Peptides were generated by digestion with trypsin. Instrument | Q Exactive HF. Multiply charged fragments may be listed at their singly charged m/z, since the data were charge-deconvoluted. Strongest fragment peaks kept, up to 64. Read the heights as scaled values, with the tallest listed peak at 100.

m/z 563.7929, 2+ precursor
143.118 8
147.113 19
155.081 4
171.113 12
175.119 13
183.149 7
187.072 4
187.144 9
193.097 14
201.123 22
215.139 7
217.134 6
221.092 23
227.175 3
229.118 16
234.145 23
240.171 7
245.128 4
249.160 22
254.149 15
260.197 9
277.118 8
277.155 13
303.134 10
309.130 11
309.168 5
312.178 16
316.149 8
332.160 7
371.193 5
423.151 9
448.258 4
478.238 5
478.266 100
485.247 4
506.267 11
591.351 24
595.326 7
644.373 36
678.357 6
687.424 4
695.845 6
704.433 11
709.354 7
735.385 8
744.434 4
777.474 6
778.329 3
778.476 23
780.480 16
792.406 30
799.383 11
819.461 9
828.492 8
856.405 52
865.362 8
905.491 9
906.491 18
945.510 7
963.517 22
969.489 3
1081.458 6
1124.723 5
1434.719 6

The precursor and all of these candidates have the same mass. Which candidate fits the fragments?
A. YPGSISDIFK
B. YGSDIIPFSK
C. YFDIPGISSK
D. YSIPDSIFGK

Answer: B, YGSDIIPFSK.

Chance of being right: 0.99
Fragment ions:
147.113	y1
193.097	a2
221.092	b2
234.145	y2
316.149	internal SDI
332.160	internal PFS
423.151	b4
478.266	y4
591.351	y5
704.433	y6
819.461	y7
906.491	y8
945.510	y9-H2O
963.517	y9